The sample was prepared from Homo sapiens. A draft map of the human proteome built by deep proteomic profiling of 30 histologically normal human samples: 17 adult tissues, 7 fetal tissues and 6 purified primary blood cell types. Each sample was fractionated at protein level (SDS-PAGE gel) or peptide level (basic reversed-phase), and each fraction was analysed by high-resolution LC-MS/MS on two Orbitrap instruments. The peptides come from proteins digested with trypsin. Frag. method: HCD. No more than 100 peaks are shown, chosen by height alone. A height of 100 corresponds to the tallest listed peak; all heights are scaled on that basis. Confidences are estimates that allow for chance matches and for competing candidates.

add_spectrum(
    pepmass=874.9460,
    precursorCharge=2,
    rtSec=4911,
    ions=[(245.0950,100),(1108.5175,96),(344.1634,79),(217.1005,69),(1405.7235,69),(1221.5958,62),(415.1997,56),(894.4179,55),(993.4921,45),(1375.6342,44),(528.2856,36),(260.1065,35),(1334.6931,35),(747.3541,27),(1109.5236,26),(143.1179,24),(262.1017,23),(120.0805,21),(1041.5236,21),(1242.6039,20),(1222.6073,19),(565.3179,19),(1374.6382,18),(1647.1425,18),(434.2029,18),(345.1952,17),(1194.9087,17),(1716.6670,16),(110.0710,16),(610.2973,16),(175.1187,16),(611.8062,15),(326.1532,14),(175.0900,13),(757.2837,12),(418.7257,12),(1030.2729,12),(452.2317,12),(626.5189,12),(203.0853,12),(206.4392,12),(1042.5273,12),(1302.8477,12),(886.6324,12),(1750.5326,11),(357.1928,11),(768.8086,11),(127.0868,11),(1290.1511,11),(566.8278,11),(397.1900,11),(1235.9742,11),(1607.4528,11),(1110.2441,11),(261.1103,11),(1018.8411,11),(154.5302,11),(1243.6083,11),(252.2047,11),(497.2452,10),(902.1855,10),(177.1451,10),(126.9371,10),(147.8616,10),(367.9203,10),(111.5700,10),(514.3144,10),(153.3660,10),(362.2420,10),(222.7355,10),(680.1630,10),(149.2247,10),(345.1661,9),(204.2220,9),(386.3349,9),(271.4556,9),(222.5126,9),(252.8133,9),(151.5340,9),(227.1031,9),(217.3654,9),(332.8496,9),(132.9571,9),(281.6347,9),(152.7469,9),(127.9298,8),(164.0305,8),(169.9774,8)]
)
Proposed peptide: [+42.0106]-AMVALIDVFHQYSGR (prob. 0.99)
PTMs: acetylation on the N-terminus
Elemental formula: C79H121N21O22S
Calculated mass: 1747.8716 Da
Bond coverage: 10 of 14
Protein: Protein S100-B (S100B, P04271)
Protein positions: 7-21
Marked peaks:
175.1187,y1 +R
610.2973,y5
747.3541,y6 +H
894.4179,y7 +F
993.4921,y8 +V
497.2452,y8++
1108.5175,y9 +D
1221.5958,y10 +I
1334.6931,y11 +L
1405.7235,y12 +A
245.0950,b2 +[+42.0106]-AM
344.1634,b3 +V
415.1997,b4 +A
528.2856,b5 +L
326.1532,b3-H2O
397.1900,b4-H2O
217.1005,a2
110.0710,imm. H
120.0805,imm. F
345.1661,b3 isotope
1109.5236,y9 isotope
1222.6073,y10 isotope